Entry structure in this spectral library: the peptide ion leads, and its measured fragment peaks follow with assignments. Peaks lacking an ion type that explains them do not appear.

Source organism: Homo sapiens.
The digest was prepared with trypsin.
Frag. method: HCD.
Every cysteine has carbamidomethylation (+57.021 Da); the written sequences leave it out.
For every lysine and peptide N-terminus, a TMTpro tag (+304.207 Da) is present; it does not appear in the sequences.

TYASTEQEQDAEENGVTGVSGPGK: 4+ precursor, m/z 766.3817
155.081 100 int(GP)
159.076 134 int(AS)
231.097 99 int(TE)
240.097 253 int(EQ-H2O)
244.093 97 int(QD)
258.108 189 int(EQ)
303.201 823 y3++
305.216 111 intact tag
331.712 167 y4++
406.263 257 b1
451.321 418 y1
508.342 692 y2
569.326 517 b2
605.395 999 y3
640.363 670 b3
662.415 778 y4
709.385 184 b4-H2O
727.395 440 b4
749.447 897 y5
810.429 243 b5-H2O
828.441 320 b5
905.534 132 y7
957.484 502 b6
1006.584 147 y8
1085.543 229 b7
1214.587 148 b8
1215.589 171 b8 M+1
Conf.: near certain, 99%

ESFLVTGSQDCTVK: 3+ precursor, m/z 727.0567
120.081 210 imm. F
159.076 98 int(TG)
216.098 89 int(SQ)
244.092 87 int(QD)
305.215 91 intact tag
434.259 168 b1
451.321 970 y1
521.290 185 b2
550.389 434 y2
640.363 132 a3
650.348 79 b3-H2O
651.436 296 y3
668.357 999 b3
753.441 119 a4
781.442 926 b4
811.466 139 y4
880.509 448 b5
926.494 148 y5
981.558 104 b6
982.562 108 b6 M+1
Conf.: near certain, 99%

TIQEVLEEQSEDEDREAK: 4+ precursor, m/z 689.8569
240.098 70 int(QE-H2O)
243.133 84 int(LE)
258.108 99 int(QE)
305.215 117 intact tag
404.255 146 y4++
406.262 307 b1
451.320 219 y1
519.346 507 b2
522.357 85 y2
526.288 115 y6++
583.801 99 y7++
647.406 429 b3
691.838 270 y9++
747.355 177 y10-NH3++
755.865 120 y10++
756.368 154 y10++ M+1
776.446 999 b4
820.389 203 y11++
875.515 345 b5
884.910 178 y12++
885.411 281 y12++ M+1
941.453 132 y13++
941.952 182 y13++ M+1
988.596 70 b6
Conf.: near certain, 99%

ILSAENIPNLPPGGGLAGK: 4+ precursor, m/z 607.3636
212.103 450 int(PN)
305.216 187 intact tag
325.187 134 int(NIP)
366.177 230 int(PPGGG)
418.300 369 b1
451.323 529 y1
479.261 142 int(PPGGGL)
508.343 999 y2
529.321 747 y9++
531.385 233 b2
579.380 517 y3
600.406 157 b3-H2O
618.417 242 b3
689.454 374 b4
818.495 481 b5
932.538 824 b6
960.580 230 y8
1045.624 258 b7
1057.631 148 y9
Conf.: near certain, 99%